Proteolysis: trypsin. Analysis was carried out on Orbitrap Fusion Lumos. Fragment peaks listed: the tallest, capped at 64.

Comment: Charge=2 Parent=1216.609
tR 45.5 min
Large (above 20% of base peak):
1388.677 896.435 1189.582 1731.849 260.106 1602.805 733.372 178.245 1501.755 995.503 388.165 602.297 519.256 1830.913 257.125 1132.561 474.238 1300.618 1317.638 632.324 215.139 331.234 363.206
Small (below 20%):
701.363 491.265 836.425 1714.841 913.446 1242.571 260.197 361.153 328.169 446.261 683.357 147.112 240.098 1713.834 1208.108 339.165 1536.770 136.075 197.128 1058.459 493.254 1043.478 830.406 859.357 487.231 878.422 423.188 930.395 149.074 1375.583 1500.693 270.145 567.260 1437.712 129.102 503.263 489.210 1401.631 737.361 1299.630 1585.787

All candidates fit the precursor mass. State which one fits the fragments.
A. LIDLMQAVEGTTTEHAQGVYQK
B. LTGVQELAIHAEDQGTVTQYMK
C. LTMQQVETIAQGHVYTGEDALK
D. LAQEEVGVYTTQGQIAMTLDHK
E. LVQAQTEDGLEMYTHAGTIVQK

Candidate C, LTMQQVETIAQGHVYTGEDALK. Count the b and y ions that match: 1 for A, 2 for B, 23 for C, 1 for D and 2 for E.

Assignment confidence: 99%
Peaks accounted for: 129.102 y1-H2O, 136.075 imm(Y), 147.112 y1, 197.128 b2-H2O, 215.139 b2, 257.125 int(QQ), 260.106 int(MQ), 260.197 y2, 328.169 b3-H2O, 331.234 y3, 361.153 int(TMQ), 388.165 int(MQQ), 446.261 y4, 474.238 b4, 487.231 int(MQQV), 489.210 int(TMQQ), 602.297 b5, 632.324 y6, 683.357 b6-H2O, 701.363 b6, 733.372 y7, 830.406 b7, 878.422 y8-H2O, 896.435 y8, 913.446 b8-H2O, 995.503 y9, 1132.561 y10, 1189.582 y11, 1299.630 y12-H2O, 1300.618 y12-NH3, 1317.638 y12, 1388.677 y13, 1437.712 b13, 1501.755 y14, 1536.770 b14, 1585.787 y15-NH3, 1602.805 y15, 1713.834 y16-H2O, 1714.841 y16-H2O 13C, 1731.849 y16, 1830.913 y17